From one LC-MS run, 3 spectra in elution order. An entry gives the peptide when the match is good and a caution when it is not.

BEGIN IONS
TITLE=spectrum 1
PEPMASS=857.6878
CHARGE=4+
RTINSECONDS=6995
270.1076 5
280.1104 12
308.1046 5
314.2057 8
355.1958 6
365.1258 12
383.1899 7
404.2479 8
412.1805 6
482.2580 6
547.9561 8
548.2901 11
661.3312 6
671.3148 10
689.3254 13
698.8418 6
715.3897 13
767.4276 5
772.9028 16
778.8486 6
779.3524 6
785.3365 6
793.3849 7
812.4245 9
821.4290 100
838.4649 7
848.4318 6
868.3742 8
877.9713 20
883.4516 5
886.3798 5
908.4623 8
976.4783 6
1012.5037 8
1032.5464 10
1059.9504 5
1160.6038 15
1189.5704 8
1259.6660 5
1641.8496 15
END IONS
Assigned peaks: 404.2479 -> y(4) | 767.4276 -> y(7) +YTV | 838.4649 -> y(8) +A | 1032.5464 -> y(10) +GH | 1160.6038 -> y(11) +Q | 1259.6660 -> y(12) +V | 715.3897 -> y(14)++ +GL | 772.9028 -> y(15)++ +N(deam) | 1641.8496 -> y(16) +P | 821.4290 -> y(16)++ | 547.9561 -> y(16)+++ | 877.9713 -> y(17)++ +L | 314.2057 -> b(3) +SLI | 689.3254 -> b(7) | 812.4245 -> y(16)-H2O++ | 671.3148 -> b(7)-H2O | 661.3312 -> a(7) | 270.1076 -> internal PN(deam)G | 383.1899 -> internal LPN(deam)G | 412.1805 -> internal PQGE | 482.2580 -> internal PN(deam)GLV | 548.2901 -> y(16)+++ 13C
Sequence: SLIGC(cam)GTPQGETSANTVLPN(deam)GLVQGHAYTVTGVK [probable]
Mass error: +3.8 ppm; Share of listed intensity explained: 71%

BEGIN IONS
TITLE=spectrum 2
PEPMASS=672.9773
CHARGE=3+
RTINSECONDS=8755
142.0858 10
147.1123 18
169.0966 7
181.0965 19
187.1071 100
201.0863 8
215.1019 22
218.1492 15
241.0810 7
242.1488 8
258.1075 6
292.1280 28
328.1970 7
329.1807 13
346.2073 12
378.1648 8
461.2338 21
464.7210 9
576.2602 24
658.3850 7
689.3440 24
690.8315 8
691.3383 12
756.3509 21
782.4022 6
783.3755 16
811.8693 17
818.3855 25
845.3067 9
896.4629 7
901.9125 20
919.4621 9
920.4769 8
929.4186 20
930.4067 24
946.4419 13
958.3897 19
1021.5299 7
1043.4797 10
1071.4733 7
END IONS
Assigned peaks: -
Sequence: no peptide assigned

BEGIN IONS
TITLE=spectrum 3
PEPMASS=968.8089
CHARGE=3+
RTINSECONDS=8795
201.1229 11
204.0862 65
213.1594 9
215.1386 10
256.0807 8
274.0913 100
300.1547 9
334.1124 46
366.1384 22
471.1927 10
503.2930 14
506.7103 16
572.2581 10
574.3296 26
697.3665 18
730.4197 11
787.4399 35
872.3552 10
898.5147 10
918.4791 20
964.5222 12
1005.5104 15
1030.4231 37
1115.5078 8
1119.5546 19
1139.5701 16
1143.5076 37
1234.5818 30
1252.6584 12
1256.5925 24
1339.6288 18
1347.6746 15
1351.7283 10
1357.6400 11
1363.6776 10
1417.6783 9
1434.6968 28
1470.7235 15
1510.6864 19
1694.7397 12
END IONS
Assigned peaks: 503.2930 -> y(4) | 574.3296 -> y(5) +A | 730.4197 -> y(7) +GV | 787.4399 -> y(8) +G | 918.4791 -> y(9) +M | 1005.5104 -> y(10) +S | 1119.5546 -> y(11) +N | 1234.5818 -> y(12) +D | 1347.6746 -> y(13) +L | 1434.6968 -> y(14) +S | 872.3552 -> b(8) | 1030.4231 -> b(10) +SA | 1143.5076 -> b(11) +I | 572.2581 -> b(11)++ | 1256.5925 -> b(12) +L | 1357.6400 -> b(13) +T | 1470.7235 -> b(14) +I | 1417.6783 -> y(14)-NH3 | 964.5222 -> y(19)-H2O++ | 471.1927 -> b(9)-H2O++ | 506.7103 -> b(10)-H2O++ | 1339.6288 -> b(13)-H2O | 1115.5078 -> a(11) | 201.1229 -> internal IS | 215.1386 -> internal LT | 300.1547 -> internal ELG
Sequence: C(pyrocam)SRDELGASAILTISLDNSMGGVATQVR [favoured]

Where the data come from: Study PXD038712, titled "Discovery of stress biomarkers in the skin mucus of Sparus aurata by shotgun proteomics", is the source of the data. Sample origin: Sparus aurata. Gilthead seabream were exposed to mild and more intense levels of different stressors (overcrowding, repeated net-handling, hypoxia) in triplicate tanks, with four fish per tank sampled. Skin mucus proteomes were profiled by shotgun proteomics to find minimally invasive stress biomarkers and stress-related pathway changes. Sample details: material: skin mucus; treatment: hypoxia. Protein cleavage by trypsin. The experiment used Q Exactive as its mass spectrometer.